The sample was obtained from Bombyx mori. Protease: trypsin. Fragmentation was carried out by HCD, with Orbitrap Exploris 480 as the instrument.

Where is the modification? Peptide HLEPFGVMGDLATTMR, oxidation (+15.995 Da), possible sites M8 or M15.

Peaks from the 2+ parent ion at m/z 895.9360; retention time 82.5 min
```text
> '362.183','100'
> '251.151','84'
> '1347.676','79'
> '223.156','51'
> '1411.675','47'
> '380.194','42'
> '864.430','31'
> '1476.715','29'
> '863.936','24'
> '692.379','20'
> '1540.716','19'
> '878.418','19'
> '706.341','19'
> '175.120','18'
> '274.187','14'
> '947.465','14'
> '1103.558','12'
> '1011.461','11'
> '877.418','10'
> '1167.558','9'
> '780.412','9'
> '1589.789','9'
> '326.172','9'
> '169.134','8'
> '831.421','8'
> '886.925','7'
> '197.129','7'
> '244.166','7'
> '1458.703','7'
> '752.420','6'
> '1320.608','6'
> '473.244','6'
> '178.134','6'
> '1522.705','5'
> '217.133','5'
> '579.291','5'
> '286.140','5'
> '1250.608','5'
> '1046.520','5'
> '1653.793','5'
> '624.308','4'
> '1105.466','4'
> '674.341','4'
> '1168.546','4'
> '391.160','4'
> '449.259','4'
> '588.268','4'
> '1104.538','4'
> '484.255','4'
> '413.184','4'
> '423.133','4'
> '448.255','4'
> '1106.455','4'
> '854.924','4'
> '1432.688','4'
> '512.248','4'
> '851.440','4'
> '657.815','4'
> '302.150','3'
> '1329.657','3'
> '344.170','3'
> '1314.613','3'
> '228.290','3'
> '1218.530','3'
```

Result: site M8, HLEPFGVM(ox)GDLATTMR. Agreement with y5 at 579.291, y6 at 692.379 and y8 at 864.430 is found for M8 but not for M15.

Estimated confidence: very high
Fragment ions: 175.120 (y1) | 223.156 (a2) | 251.151 (b2) | 286.140 (int. GDL) | 302.150 (int. PFG) | 362.183 (b3-18) | 380.194 (b3) | 579.291 (y5) | 624.308 (b5) | 657.815 (y12^2) | 674.341 (y13-64^2) | 692.379 (y6) | 706.341 (y13^2) | 780.412 (b7) | 863.936 (prec-64^2) | 864.430 (y8) | 886.925 (prec-18^2) | 947.465 (y9-64) | 1011.461 (y9) | 1103.558 (y11-64) | 1167.558 (y11) | 1314.613 (y12) | 1347.676 (y13-64) | 1411.675 (y13) | 1476.715 (y14-64) | 1522.705 (y14-18) | 1540.716 (y14) | 1653.793 (y15)